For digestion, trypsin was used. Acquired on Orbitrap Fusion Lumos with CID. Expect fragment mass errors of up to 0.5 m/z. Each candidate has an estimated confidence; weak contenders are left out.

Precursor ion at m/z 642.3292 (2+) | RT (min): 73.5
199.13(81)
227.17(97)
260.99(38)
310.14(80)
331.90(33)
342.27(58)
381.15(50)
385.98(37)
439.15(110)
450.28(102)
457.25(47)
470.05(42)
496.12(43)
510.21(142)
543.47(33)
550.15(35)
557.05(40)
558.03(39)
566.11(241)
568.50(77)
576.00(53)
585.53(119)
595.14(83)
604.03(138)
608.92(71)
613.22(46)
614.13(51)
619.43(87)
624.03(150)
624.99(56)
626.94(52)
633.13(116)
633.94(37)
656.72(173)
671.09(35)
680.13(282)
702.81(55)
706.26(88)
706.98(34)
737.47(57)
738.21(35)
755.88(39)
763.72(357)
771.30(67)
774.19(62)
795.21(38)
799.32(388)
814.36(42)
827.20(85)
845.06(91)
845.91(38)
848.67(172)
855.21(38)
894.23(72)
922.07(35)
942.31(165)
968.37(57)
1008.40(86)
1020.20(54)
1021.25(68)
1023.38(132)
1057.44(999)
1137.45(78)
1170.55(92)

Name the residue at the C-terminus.
K, lysine.

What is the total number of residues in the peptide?
Its length is 11 residues.

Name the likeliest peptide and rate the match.
ILDDFGLAYEK
Est. probability: 0.99
Other possibilities: none

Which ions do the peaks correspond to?
199.13 a2 | 227.17 b2 | 342.27 b3 | 439.15 y3 or b4-H2O | 457.25 b4 | 510.21 y4 | 604.03 b5 | 633.13 precursor-H2O++ | 680.13 y6 | 774.19 b7 | 827.20 y7 | 942.31 y8 | 1008.40 b9 | 1057.44 y9 | 1137.45 b10 | 1170.55 y10

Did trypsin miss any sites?
No missed sites.

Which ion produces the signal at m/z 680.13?
For m/z 680.13, the assignment is y6: the last 6 residues (GLAYEK), charge 1+.

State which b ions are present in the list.
b2, b3, b4, b5, b7, b9 and b10.